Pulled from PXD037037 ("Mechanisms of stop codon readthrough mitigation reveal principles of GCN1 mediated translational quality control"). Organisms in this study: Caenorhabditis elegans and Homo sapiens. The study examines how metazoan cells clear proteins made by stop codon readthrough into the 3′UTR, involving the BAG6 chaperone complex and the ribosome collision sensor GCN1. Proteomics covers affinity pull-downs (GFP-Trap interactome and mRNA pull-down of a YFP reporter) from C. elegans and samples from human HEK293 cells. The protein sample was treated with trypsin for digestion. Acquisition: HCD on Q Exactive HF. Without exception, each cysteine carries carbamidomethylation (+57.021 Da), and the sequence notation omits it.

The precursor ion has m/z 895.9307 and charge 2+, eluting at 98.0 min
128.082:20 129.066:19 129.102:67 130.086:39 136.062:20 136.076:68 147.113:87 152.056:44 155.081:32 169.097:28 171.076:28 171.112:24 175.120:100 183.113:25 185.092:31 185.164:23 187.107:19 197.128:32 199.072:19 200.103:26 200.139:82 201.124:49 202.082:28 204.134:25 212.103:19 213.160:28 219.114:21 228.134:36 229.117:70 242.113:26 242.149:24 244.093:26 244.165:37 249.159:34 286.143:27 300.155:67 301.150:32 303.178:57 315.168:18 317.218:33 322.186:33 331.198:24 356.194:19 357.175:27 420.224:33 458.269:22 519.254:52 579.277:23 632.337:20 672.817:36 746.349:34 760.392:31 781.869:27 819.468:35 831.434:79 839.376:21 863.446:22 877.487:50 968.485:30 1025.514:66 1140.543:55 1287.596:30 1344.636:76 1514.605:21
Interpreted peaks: 175.120 = y1 +R | 303.178 = y2 +Q | 519.254 = y4 +SE | 632.337 = y5 +I | 760.392 = y6 +Q | 831.434 = y7 +A | 968.485 = y8 +H | 1025.514 = y9 +G | 1140.543 = y10 +D | 1287.596 = y11 +F | 1344.636 = y12 +G | 672.817 = y12++ | 746.349 = y13++ +F | 781.869 = y14++ +A | 839.376 = y15++ +D | 229.117 = b2 +LD | 300.155 = b3 +A | 201.124 = a2
Leading candidate: LDAFGFDGHAQISEQR 99%
Elemental formula: C78H115N23O26
Error: +4.7 ppm
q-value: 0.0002
Neutral mass: 1789.847 Da